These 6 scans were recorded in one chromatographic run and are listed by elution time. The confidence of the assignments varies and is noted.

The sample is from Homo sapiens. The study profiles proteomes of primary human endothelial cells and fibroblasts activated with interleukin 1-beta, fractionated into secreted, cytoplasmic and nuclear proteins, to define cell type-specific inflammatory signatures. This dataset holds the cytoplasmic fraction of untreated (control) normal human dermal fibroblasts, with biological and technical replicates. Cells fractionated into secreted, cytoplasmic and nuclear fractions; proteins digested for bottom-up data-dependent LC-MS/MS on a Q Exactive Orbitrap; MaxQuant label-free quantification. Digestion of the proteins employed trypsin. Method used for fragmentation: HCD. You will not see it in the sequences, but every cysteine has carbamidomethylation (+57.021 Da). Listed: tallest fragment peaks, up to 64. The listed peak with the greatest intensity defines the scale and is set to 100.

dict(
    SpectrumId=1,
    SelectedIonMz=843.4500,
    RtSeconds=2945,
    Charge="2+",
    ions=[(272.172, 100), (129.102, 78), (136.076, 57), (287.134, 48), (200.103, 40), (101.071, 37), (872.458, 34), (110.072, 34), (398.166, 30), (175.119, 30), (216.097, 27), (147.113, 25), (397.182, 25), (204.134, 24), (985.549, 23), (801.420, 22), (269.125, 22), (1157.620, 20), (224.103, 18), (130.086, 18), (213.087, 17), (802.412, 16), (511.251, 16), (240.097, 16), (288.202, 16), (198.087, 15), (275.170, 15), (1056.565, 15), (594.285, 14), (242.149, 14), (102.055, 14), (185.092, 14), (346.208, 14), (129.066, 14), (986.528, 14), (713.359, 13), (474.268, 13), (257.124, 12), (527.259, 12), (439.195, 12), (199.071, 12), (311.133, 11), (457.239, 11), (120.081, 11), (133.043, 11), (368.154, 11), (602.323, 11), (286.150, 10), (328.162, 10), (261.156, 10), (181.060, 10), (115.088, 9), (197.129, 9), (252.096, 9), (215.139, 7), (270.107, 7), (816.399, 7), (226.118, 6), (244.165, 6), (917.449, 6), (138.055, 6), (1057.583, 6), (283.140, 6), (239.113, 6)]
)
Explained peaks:
- 147.113: y1
- 204.134: y2
- 275.170: y3
- 346.208: y4
- 474.268: y5
- 602.323: y6
- 801.420: y8
- 872.458: y9
- 985.549: y10
- 1056.565: y11
- 1157.620: y12
- 216.097: b2
- 287.134: b3
- 129.102: y1-H2O
- 130.086: y1-NH3
- 457.239: y5-NH3
- 713.359: y7-NH3
- 198.087: b2-H2O
- 199.071: b2-NH3
- 269.125: b3-H2O
- 270.107: b3-NH3
- 397.182: b4-H2O
- 398.166: b4-NH3
- 511.251: b5-NH3
- 101.071: a1
- 129.066: int. AG
- 197.129: int. LT-H2O
- 200.103: int. AQ
- 215.139: int. LT
- 242.149: int. QL
- 257.124: int. QQ
- 328.162: int. AQQ
Putative IDs:
1) QSAQLTALAAQQQAAGK isolated at M+1 - probable
Cleavages seen: 13 of 16
Protein match: Synapse-associated protein 1 (SYAP1, Q96A49)
Location: 211-227

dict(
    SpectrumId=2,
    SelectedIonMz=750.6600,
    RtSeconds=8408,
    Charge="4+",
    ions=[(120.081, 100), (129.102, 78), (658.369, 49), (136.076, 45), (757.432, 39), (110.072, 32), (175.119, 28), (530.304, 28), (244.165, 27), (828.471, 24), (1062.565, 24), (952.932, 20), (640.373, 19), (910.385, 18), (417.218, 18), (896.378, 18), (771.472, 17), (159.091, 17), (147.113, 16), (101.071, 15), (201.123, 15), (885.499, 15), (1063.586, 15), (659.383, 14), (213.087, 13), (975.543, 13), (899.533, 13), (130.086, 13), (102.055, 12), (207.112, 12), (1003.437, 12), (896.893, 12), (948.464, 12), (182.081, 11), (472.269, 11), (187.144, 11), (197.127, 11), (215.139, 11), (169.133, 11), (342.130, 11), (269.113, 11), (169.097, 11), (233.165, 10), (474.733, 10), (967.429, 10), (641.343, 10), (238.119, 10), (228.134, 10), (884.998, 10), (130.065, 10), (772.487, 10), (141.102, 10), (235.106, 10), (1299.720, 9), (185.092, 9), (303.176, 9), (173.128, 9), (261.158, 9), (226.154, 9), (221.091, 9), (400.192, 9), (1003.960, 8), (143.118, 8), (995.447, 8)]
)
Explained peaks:
- 175.119: y1
- 303.176: y3
- 417.218: y4
- 530.304: y5
- 658.369: y6
- 757.432: y7
- 828.471: y8
- 975.543: y9
- 1062.565: y10
- 771.472: b7
- 899.533: b8
- 1299.720: b12
- 885.499: b16²⁺
- 400.192: y4-NH3
- 641.343: y6-NH3
- 640.373: b6-H2O
- 101.071: imm Q
- 102.055: imm E
- 120.081: imm F
Putative IDs:
1) RLTVTSLQETGLKVN[Deamidated]QPASFAVQLNGAR - possible
2) RLTVTSLQETGLKVNQ[Deamidated]PASFAVQLNGAR - unlikely
3) RLTVTSLQETGLKVNQPASFAVQLNGAR isolated at M+1 - unlikely
Protein match: Filamin-C (FLNC, Q14315)
Location: 2410-2437

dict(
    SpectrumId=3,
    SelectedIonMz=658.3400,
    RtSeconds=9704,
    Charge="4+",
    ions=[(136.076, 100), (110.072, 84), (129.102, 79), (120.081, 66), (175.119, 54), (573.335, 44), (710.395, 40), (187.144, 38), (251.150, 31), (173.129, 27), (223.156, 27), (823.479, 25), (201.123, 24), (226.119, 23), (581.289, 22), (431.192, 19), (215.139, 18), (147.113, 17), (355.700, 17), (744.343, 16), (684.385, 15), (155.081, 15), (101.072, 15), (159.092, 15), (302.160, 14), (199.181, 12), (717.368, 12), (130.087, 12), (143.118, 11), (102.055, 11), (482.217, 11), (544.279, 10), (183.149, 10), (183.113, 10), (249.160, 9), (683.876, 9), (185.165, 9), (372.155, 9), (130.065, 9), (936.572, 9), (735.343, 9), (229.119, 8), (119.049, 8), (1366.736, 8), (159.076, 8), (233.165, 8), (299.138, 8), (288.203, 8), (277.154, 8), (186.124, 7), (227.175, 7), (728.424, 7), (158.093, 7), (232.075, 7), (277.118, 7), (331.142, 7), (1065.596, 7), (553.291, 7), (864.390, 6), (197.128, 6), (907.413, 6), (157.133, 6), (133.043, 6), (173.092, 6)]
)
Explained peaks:
- 175.119: y1
- 573.335: y5
- 710.395: y6
- 355.700: y6²⁺
- 823.479: y7
- 936.572: y8
- 1065.596: y9
- 1366.736: y12
- 683.876: y12²⁺
- 251.150: b2
- 482.217: b4
- 581.289: b5
- 744.343: b6
- 907.413: b7
- 158.093: y1-NH3
- 223.156: a2
- 553.291: a5
- 155.081: int. PG
- 199.181: int. II-CO
- 201.123: int. LD-CO
- 227.175: int. II
- 229.119: int. LD
- 232.075: int. CA
- 277.118: int. FE
- 331.142: int. CAV
- 431.192: int. PGFE
- 544.279: int. PGFEI
- 102.055: imm E
- 110.072: imm H
- 120.081: imm F
- 133.043: imm C(cam)
- 136.076: imm Y
Putative IDs:
1) HLCAVYYNKNPGFEIIHGLLDR isolated at M+1 - probable
Cleavages seen: 12 of 21
Protein match: Phenylalanine--tRNA ligase beta subunit (FARSB, Q9NSD9)
Location: 496-517

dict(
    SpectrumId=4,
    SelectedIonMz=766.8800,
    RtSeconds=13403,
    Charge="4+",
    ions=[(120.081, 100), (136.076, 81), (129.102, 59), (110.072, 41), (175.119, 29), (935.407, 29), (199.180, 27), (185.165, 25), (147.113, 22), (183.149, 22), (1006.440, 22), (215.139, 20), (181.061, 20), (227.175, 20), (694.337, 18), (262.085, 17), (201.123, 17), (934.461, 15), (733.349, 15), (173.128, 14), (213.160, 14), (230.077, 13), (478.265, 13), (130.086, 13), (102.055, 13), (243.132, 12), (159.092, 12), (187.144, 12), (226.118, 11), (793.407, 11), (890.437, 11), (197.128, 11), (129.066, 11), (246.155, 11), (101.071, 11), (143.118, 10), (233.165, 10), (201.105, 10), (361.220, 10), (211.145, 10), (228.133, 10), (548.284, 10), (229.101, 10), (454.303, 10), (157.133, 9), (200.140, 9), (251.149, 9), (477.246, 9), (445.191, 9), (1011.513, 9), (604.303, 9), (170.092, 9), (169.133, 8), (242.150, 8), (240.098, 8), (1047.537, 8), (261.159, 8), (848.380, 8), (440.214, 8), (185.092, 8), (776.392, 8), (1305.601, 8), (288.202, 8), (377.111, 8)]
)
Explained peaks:
- 175.119: y1
- 361.220: y3
- 604.303: y5
- 733.349: y6
- 848.380: y7
- 935.407: y8
- 1006.440: y9
- 213.160: b2
- 185.165: a2
- 101.071: imm Q
- 102.055: imm E
- 120.081: imm F
Putative IDs:
1) VLELDNVKSEIIPM[Oxidation]FSNLASDEQDSVR - probable
Cleavages seen: 8 of 26
Protein match: Serine/threonine-protein phosphatase 2A 65 kDa regulatory subunit A alpha isoform (PPP2R1A, P30153)
Location: 195-221

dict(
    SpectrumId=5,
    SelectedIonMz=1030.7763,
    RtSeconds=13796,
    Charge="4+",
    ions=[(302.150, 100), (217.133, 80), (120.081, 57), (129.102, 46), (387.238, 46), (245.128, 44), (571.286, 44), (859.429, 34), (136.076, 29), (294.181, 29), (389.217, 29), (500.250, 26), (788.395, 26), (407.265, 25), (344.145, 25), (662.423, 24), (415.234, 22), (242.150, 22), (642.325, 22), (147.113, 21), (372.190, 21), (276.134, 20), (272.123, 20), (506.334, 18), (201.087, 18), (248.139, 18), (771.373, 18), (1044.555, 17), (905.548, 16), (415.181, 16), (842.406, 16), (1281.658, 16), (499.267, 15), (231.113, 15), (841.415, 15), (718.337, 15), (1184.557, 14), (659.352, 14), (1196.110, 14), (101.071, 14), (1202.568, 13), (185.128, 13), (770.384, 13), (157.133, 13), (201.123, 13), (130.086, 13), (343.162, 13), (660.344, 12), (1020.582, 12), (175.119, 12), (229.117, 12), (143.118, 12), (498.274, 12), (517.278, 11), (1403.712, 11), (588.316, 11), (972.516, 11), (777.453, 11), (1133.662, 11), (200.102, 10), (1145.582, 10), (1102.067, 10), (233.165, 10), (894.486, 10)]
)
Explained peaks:
- 147.113: y1
- 294.181: y2
- 407.265: y3
- 506.334: y4
- 662.423: y6
- 777.453: y7
- 905.548: y8
- 1020.582: y9
- 1133.662: y10
- 1044.555: y18²⁺
- 1102.067: y19²⁺
- 1145.582: y20²⁺
- 1196.110: y21²⁺
- 276.134: b2
- 389.217: b3
- 517.278: b4
- 588.316: b5
- 659.352: b6
- 788.395: b7
- 859.429: b8
- 972.516: b9
- 1202.568: b11
- 129.102: y1-H2O
- 130.086: y1-NH3
- 372.190: b3-NH3
- 499.267: b4-H2O
- 500.250: b4-NH3
- 571.286: b5-NH3
- 642.325: b6-NH3
- 770.384: b7-H2O
- 771.373: b7-NH3
- 841.415: b8-H2O
- 842.406: b8-NH3
- 1184.557: b11-H2O
- 101.071: a1
- 248.139: a2
- 157.133: int. AI-CO
- 185.128: int. AI
- 200.102: int. QA
- 201.087: int. AE
- 201.123: int. ID-CO
- 217.133: int. PF-CO
- 229.117: int. ID
- 242.150: int. LQ
- 245.128: int. PF
- 272.123: int. AAE
- 302.150: int. PFG
- 343.162: int. AAEA
- 344.145: int. IDD
- 415.181: int. AIDD
- 415.234: int. IPFG
- 120.081: imm F
- 136.076: imm Y
Putative IDs:
1) QFLQAAEAIDDIPFGITSN[Deamidated]SDVFSKYQLDKDGVVLFK - possible
2) QFLQAAEAIDDIPFGITSNSDVFSKYQ[Deamidated]LDKDGVVLFK - unlikely
Protein match: Protein disulfide-isomerase (P4HB, P07237)
Location: 171-207

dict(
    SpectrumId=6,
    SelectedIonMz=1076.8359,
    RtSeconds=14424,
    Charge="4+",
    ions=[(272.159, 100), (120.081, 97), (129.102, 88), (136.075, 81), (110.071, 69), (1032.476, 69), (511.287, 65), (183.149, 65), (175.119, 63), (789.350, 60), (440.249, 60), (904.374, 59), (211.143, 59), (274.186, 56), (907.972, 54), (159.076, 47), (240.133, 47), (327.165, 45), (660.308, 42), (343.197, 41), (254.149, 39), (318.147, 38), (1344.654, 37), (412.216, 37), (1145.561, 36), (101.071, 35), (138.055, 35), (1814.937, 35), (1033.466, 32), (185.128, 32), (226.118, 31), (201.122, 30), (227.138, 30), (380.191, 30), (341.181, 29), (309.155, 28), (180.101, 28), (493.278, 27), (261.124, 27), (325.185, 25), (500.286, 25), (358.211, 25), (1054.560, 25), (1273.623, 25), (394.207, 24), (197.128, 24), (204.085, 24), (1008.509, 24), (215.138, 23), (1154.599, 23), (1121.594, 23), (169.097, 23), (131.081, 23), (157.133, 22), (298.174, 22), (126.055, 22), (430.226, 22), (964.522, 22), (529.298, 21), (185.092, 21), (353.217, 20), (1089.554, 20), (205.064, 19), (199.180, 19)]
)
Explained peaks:
- 175.119: y1
- 274.186: y2
- 500.286: y4
- 660.308: y5
- 789.350: y6
- 904.374: y7
- 1032.476: y8
- 1145.561: y9
- 1273.623: y10
- 1344.654: y11
- 1814.937: y15
- 907.972: y15²⁺
- 964.522: y16²⁺
- 1054.560: y27³⁺
- 159.076: b2
- 272.159: b3
- 343.197: b4
- 430.226: b5
- 529.298: b6
- 254.149: b3-H2O
- 325.185: b4-H2O
- 412.216: b5-H2O
- 511.287: b6-H2O
- 131.081: a2
- 157.133: int. AL-CO
- 183.149: int. PI-CO
- 185.092: int. SP
- 185.128: int. AL
- 197.128: int. TI-H2O
- 201.122: int. LS
- 205.064: int. M[Oxidation]G
- 211.143: int. PI
- 215.138: int. TI
- 261.124: int. IM[Oxidation]
- 298.174: int. LSP
- 318.147: int. IM[Oxidation]G
- 358.211: int. PLF
- 380.191: int. IEH
- 493.278: int. IEHL
- 101.071: imm Q
- 110.071: imm H
- 120.081: imm F
Putative IDs:
1) SALASVIM[Oxidation]GLSPILGKDNTIEHLLPLFLAQLKDECPEVR - probable
Cleavages seen: 18 of 38
Protein match: Serine/threonine-protein phosphatase 2A 65 kDa regulatory subunit A alpha isoform (PPP2R1A, P30153)
Location: 343-381